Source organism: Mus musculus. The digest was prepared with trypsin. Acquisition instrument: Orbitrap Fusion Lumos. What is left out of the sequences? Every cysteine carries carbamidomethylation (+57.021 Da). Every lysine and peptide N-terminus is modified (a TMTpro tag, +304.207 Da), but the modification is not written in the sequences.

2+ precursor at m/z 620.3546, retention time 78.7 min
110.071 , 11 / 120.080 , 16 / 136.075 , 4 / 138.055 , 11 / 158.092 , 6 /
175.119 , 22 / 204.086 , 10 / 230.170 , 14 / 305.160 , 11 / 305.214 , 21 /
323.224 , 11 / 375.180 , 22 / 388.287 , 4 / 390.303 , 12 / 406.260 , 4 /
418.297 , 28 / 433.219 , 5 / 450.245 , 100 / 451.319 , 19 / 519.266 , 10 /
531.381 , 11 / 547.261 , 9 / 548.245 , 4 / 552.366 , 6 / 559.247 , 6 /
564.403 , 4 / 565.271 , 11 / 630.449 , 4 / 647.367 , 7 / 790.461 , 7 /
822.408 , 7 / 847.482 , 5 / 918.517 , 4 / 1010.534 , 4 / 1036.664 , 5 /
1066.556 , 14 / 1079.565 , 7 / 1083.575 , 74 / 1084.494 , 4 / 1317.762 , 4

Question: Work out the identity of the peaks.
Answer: [(175.119, "y1 +R"), (450.245, "y4 +GAF"), (565.271, "y5 +N[+0.9840]"), (822.408, "y8 +LGS"), (418.297, "b1 +I"), (531.381, "b2 +L"), (790.461, "b5 +GSN[+0.9840]"), (847.482, "b6 +G"), (918.517, "b7 +A"), (158.092, "y1-NH3"), (305.160, "y2-NH3"), (433.219, "y4-NH3"), (548.245, "y5-NH3"), (390.303, "a1"), (120.080, "immonium F"), (305.214, "tag ion")]

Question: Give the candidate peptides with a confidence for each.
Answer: ILGSN[+0.9840]GAFR (confidence 99%)

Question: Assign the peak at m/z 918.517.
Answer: The peak at m/z 918.517 is assigned to b7, which represents the first 7 residues (ILGSNGA), charge 1+.

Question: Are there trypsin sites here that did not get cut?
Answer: Missed sites: 0.

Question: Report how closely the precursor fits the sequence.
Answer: The error is +0.2 ppm relative to the theoretical m/z of 620.3545.

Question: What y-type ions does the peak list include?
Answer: y1, y4, y5 and y8.